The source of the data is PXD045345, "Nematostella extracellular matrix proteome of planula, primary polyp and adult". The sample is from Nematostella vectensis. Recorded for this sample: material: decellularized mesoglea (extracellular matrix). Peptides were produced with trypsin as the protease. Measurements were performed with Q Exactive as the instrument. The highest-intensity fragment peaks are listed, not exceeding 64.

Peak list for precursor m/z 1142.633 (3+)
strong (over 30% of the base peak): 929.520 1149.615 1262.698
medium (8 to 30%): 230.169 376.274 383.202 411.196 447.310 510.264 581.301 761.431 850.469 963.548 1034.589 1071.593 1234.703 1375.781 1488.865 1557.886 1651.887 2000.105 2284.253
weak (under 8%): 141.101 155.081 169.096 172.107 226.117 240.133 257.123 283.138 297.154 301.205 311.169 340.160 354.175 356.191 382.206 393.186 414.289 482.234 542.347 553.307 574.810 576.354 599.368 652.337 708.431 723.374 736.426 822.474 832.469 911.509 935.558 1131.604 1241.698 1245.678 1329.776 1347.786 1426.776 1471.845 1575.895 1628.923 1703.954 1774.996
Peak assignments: 141.101: int. AP-CO; 155.081: int. PG; 169.096: int. AP; 226.117: int. GAP; 230.169: cleaved tag; 240.133: int. AAP; 257.123: int. AGGA; 283.138: int. GAPG; 297.154: int. AGAP; 301.205: b1; 311.169: int. AAAP; 340.160: int. PGAGG; 354.175: int. PAAGG; 376.274: y1; 411.196: int. PGAGGA; 414.289: b2; 447.310: y2; 542.347: b3; 576.354: y3; 599.368: b4; 708.431: a5; 736.426: b5; 761.431: y6; 822.474: a6; 832.469: y7; 850.469: b6; 911.509: y8-H2O; 929.520: y8; 935.558: a7; 963.548: b7; 1034.589: b8; 1071.593: y10; 1131.604: b9-H2O; 1149.615: b9; 1234.703: a10; 1241.698: y12; 1245.678: b10-NH3; 1262.698: b10; 1347.786: a11; 1375.781: b11; 1426.776: y15; 1471.845: b12-NH3; 1488.865: b12; 1557.886: b13-H2O; 1575.895: b13; 1628.923: b14-H2O; 1651.887: y18; 1703.954: b15; 1774.996: b16; 2000.105: b19; 2284.253: b23
Interpretation: (+229.16)-ALQGHNIADLILSAGAPGAGGAVAAAPAAGGEAK(+229.16) (near certain)
Bond coverage: 25 of 33
Organism: Nematostella vectensis